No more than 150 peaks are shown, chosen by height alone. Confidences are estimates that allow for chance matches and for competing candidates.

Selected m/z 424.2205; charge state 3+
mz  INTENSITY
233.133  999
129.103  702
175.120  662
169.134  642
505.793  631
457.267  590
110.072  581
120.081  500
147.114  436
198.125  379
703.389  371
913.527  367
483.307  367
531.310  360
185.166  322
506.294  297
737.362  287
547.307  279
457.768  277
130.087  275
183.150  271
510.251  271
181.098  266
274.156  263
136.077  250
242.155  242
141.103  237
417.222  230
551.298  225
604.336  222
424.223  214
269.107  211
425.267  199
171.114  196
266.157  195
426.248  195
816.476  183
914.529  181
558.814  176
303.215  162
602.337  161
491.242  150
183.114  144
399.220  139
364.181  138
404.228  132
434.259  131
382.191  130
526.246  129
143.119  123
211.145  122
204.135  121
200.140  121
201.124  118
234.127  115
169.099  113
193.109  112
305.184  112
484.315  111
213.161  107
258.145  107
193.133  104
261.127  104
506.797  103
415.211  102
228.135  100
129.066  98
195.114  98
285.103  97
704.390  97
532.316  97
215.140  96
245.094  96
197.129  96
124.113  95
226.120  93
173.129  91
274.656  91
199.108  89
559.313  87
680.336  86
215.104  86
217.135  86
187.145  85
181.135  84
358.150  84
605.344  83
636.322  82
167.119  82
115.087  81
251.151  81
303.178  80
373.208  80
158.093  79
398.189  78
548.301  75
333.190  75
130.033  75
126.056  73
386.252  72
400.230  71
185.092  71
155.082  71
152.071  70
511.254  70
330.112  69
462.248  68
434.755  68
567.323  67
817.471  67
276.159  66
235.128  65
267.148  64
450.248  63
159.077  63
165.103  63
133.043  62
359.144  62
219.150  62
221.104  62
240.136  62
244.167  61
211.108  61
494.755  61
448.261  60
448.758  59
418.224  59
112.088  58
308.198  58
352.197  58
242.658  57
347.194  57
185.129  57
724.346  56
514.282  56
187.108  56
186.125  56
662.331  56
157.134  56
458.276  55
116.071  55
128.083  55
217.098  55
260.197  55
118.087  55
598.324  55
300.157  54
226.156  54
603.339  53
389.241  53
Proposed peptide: HMLQVDPM(+15.99)KR, 0.60; alternatively HM(+15.99)LQVDPMKR, 0.40
Protein: 5'-AMP-activated protein kinase catalytic subunit alpha-1 (PRKAA1, Q13131); Protein positions: 258-267; Organism: Homo sapiens; Measured neutral mass: 1269.640 Da
Peak assignments for the leading candidate: 175.12 is y1, 110.07 is immonium H, 483.31 is y4-CH4SO, 547.31 is y4, 510.25 is b4, 274.16 is y4^2, 242.16 is y4-CH4SO^2, 424.22 is p^3, 269.11 is b2, 303.22 is y2, 364.18 is b3-H2O, 382.19 is b3, 484.32 is y4-CH4SO M+1, 274.66 is y4^2 M+1, 158.09 is y1-NH3, 386.25 is y3-CH4SO, 511.25 is b4 M+1, 450.25 is y3, 112.09 is immonium R-NH3, 242.66 is y4-CH4SO^2 M+1, 724.35 is b6, 662.33 is y5

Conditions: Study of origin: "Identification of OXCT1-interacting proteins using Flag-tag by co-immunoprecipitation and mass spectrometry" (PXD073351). Origin (species): Homo sapiens. Recorded for this sample: strain: Huh7; material: cells; extract: Flag immunoprecipitate, in-gel trypsin digest. Proteins were cut into peptides with trypsin. Instrument and fragmentation method: Q Exactive HF-X, HCD.